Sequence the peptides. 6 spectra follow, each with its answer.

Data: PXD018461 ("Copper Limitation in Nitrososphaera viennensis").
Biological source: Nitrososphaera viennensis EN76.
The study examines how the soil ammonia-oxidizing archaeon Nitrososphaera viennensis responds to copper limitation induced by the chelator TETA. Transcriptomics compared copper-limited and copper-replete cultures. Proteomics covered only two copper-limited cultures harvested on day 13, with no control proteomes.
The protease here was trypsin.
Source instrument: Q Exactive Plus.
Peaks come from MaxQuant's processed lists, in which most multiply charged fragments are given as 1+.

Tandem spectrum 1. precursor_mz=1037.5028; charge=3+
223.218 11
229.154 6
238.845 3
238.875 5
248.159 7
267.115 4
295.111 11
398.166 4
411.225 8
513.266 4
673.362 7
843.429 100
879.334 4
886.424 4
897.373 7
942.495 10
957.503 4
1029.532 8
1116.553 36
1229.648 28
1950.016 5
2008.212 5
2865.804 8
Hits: {"MYESDGITPDFLVEQGVISSVPSTFYTK": "strong, 90%"}
Elemental formula: C141H212N30O47S
Ion assignments:
248.159	y2
267.115	a2
295.111	b2
411.225	y3
843.429	y7
897.373	b8
942.495	y8
1029.532	y9
1116.553	y10
1229.648	y11

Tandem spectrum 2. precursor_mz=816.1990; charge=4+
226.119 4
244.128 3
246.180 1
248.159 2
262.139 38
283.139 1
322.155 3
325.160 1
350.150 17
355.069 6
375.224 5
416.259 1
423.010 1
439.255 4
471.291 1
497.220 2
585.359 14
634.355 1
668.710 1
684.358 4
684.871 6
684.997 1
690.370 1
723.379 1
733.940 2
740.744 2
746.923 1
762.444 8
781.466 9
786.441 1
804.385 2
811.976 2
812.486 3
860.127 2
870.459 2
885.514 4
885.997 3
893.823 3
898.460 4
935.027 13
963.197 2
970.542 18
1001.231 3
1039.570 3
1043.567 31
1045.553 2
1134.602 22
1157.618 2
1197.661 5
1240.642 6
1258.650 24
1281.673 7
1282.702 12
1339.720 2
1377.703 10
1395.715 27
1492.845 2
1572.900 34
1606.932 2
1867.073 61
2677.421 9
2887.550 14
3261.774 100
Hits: {"ARINAVGVFDGGTHPFVGPVTTRVEVPLIDK": "strong, 90%"}
Elemental formula: C148H237N41O42
Ion assignments:
244.128	y2-H2O
262.139	y2
375.224	y3
439.255	internal-EVPL
471.291	y4-NH3
585.359	y5
668.710	y18^3
733.940	y13^2
762.444	y14^2
781.466	b8
811.976	y15^2
860.127	b25^3
885.514	y16^2
898.460	b18^2
963.197	b28^3
1043.567	b10
1157.618	b12
1240.642	b13-H2O
1258.650	b13
1281.673	y24-H2O^2
1377.703	b14-H2O
1395.715	b14
1867.073	y17
2677.421	b26
2887.550	b28
3261.774	precursor

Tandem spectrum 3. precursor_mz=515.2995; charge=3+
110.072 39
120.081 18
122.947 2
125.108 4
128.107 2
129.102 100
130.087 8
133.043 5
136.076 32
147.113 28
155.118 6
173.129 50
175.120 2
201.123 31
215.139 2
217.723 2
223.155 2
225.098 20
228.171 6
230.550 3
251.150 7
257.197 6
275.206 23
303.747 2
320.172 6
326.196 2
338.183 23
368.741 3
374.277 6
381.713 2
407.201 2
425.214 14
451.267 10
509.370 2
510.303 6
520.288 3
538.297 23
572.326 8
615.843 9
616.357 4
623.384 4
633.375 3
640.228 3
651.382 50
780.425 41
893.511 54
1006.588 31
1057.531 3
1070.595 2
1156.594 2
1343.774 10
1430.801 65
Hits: {"LSLSHLIEGGYVKK": "very strong, 99%"}
Elemental formula: C71H118N18O20
Ion assignments:
110.072	H immonium
129.102	y1-H2O
130.087	y1-NH3
136.076	Y immonium
147.113	y1
173.129	a2
201.123	b2
223.155	internal-HL-CO
225.098	internal-SH
228.171	internal-VK
251.150	internal-HL
257.197	y2-H2O
275.206	y2
320.172	internal-LSH-H2O
326.196	b6^2
338.183	internal-LSH
374.277	y3
381.713	y7-H2O^2
425.214	internal-SLSH
451.267	internal-LSHL
510.303	a5
520.288	b5-H2O
538.297	b5
572.326	y10^2
615.843	y11^2
623.384	a6
633.375	b6-H2O
651.382	b6
780.425	y7
893.511	b8
1006.588	y9
1343.774	y12
1430.801	y13

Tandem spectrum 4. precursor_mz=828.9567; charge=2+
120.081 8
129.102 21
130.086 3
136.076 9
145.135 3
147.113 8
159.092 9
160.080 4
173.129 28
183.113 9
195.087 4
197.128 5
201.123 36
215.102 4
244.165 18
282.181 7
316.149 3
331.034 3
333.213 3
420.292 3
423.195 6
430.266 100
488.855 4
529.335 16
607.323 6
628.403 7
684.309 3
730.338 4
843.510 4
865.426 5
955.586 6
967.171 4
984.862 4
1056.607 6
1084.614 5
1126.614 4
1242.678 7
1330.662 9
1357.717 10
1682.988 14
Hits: {"VTVDGTELDVVVPSVK": "very strong, 99%"}
Elemental formula: C73H125N17O26
Ion assignments:
129.102	y1-H2O
130.086	y1-NH3
147.113	y1
173.129	a2
183.113	b2-H2O
197.128	internal-VP
201.123	b2
215.102	internal-VD
282.181	b3-H2O
316.149	internal-TVD
333.213	y3
430.266	y4
529.335	y5
628.403	y6
955.586	y9
1084.614	y10
1357.717	y13

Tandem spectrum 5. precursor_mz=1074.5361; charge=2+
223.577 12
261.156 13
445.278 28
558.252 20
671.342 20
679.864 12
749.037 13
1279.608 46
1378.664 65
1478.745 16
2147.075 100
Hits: {"KANEDIVVASVEAMMDAINK": "strong, 90%"}
Elemental formula: C90H154N24O32S2
Ion assignments:
261.156	y2
445.278	y4
558.252	b5
671.342	b6
1279.608	y12
1378.664	y13

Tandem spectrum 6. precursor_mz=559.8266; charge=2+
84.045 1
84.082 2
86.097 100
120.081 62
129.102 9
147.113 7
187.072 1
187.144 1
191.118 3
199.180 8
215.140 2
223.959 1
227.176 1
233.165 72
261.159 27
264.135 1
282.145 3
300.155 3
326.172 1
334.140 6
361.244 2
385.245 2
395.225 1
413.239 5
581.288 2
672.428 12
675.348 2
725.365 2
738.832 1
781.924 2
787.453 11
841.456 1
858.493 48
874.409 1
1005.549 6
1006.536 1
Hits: {"LFADLPTTIK": "very strong, 99%"}
Elemental formula: C53H87N11O15
Ion assignments:
84.082	K-NH3 immonium
86.097	L/I immonium
120.081	F immonium
129.102	y1-H2O
147.113	y1
187.072	internal-AD
187.144	internal-TI-CO
215.140	internal-TI
233.165	a2
261.159	b2
300.155	internal-ADL
326.172	internal-DLP
334.140	internal-FAD
361.244	y3
413.239	internal-LPTT
672.428	y6
787.453	y7
858.493	y8